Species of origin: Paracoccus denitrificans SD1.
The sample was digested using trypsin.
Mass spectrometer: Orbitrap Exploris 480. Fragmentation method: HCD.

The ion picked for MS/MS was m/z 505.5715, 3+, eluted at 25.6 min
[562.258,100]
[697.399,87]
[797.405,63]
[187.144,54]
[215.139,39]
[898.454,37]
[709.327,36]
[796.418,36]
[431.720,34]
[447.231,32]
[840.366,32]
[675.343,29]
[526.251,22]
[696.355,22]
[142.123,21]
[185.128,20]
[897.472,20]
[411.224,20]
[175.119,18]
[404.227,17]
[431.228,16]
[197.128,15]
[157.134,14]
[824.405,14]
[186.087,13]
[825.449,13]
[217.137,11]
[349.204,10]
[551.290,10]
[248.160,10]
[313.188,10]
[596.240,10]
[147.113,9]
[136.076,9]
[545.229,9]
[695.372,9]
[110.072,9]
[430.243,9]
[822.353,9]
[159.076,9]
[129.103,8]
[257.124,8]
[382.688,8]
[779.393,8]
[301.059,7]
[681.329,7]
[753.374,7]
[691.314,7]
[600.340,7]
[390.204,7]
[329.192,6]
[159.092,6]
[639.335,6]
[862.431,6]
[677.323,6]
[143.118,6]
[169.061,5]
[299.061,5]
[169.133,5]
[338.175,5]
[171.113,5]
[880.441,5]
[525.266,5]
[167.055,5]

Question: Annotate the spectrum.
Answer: 175.119 y1, 447.231 y4, 562.258 y5, 675.343 y6, 338.175 y6(2+), 596.240 b7, 709.327 b8, 840.366 b9, 545.229 y5-NH3, 169.061 b2-H2O, 691.314 b8-H2O, 822.353 b9-H2O, 159.076 a2, 681.329 a8, 110.072 imm(H)

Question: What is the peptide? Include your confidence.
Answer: GEGGHSALMIN(+0.98)GSQR
Certainty: 0.99

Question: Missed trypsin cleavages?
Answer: Zero missed sites.

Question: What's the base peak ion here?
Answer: Peak m/z 562.258 -> y5: the last 5 residues (NGSQR), charge 1+.

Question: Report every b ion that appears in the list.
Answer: b7, b8 and b9.

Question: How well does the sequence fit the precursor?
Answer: The theoretical value, m/z 505.5721, yields a relative error of -1.1 ppm.